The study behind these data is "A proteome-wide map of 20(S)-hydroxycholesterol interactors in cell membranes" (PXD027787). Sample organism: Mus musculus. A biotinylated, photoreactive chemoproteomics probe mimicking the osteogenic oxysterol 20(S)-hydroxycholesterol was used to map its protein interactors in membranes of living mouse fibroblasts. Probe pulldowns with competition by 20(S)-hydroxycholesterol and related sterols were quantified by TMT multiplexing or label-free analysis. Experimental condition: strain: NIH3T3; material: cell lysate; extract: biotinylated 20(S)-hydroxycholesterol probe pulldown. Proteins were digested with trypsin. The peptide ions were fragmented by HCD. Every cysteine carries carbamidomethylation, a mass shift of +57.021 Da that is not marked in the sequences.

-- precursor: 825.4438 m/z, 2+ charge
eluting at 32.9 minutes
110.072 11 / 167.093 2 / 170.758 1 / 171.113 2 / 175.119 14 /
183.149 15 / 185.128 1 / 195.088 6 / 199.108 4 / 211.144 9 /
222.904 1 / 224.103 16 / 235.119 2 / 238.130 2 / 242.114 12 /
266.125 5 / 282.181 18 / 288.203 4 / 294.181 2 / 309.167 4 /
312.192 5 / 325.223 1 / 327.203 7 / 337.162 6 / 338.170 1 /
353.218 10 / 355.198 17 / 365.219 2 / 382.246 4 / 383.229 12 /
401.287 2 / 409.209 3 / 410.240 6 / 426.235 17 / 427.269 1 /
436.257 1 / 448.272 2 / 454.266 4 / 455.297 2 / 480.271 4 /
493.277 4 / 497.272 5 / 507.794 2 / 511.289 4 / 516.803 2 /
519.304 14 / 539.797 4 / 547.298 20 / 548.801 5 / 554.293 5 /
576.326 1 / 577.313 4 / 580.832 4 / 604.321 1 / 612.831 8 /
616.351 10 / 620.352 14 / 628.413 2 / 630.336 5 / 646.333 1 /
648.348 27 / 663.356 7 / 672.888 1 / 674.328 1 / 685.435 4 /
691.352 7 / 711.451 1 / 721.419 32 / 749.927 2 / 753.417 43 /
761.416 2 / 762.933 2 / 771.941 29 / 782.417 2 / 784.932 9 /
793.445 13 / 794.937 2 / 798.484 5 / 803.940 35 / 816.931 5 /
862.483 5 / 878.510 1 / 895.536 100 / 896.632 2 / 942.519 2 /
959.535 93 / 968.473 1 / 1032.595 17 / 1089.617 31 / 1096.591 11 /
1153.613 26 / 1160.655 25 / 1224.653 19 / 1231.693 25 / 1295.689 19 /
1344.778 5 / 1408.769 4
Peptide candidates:
1. [Carbamyl]-TPIAAGHPSM[Oxidation]NLLLR	good
Chemical formula: C71H120N22O21S | Calculated monoisotopic mass: 1648.8719 Da | Error: +0.7 ppm | Matched intensity: 80% | Cleavages seen: 12 of 14 | Taxon: Mus musculus | Precursor neutral mass: 1648.873 Da | Order taken from the database: S9-M10, N11-L12
Matched peaks: y1 (175.119); y2 (288.203); y3 (401.287); y5 (628.413); y7 (862.483); y8 (959.535); y8 2+ (480.271); y9 (1096.591); y9 2+ (548.801); y10 (1153.613); y10 2+ (577.313); y11 (1224.653); y11 2+ (612.831); y12 (1295.689); y12 2+ (648.348); y13 (1408.769); y14 2+ (753.417); b2 (242.114); b3 (355.198); b4 (426.235); b5 (497.272); b6 (554.293); b7 (691.352); y6-CH4SO (711.451); y7-CH4SO (798.484); y8-CH4SO (895.536); y8-CH4SO 2+ (448.272); y9-CH4SO (1032.595); y9-CH4SO 2+ (516.803); y9-H2O 2+ (539.797); y10-CH4SO (1089.617); y11-CH4SO (1160.655); y11-CH4SO 2+ (580.832); y11-NH3 2+ (604.321); y12-CH4SO (1231.693); y12-CH4SO 2+ (616.351); y13-CH4SO (1344.778); y14-CH4SO 2+ (721.419); b2-H2O (224.103); a3 (327.203); a7 (663.356); precursor-CH4SO 2+ (793.445); precursor-NH3 2+ (816.931); int GH-CO (167.093); int PI-CO (183.149); int IA (185.128); int GH (195.088); int PI (211.144); int HP (235.119); int AGH (266.125); int PIA (282.181); int AAGH (337.162); int PIAA (353.218); int PIAAG (410.240); int PIAAGH (547.298); imm(H) (110.072)